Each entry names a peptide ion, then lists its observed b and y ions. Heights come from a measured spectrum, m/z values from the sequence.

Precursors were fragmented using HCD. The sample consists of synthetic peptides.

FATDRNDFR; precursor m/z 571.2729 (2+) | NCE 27
175.119	5	y1+
219.113	3	b2+
320.160	1	b3+
322.187	100	y2+
354.183	12	y5++
411.696	1	y6++
437.214	1	y3+
462.220	1	y7++
497.739	1	y8++
551.257	1	y4+
591.289	1	b5+
820.358	92	b7+
967.427	3	b8+

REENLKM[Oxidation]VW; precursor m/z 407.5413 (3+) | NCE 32
205.097	31	y1+
265.122	1	b4++
286.151	15	b2+
304.166	4	y2+
415.194	29	b3+
459.229	16	b7++
508.763	3	b8++
529.237	52	b4+
579.296	5	y4+
642.321	40	b5+
770.416	100	b6+

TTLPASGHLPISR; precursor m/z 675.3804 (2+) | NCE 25
175.119	2	y1+
203.103	5	b2+
262.151	1	y2+
316.187	1	b3+
433.746	2	y8++
472.288	12	y4+
517.791	100	y10++
571.309	1	b6+
574.333	25	y11++
585.372	3	y5+
624.857	2	y12++
722.431	4	y6+
765.389	2	b8+
779.452	6	y7+
866.484	5	y8+
878.473	8	b9+
937.521	3	y9+
1034.574	33	y10+
1147.658	2	y11+

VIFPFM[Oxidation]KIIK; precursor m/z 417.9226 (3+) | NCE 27
147.113	29	y1+
213.160	24	b2+
260.197	14	y2+
398.243	9	y6++
446.770	100	y7++
520.304	92	y8++
576.846	6	y9++
648.411	9	y5+
795.480	21	y6+
892.532	24	y7+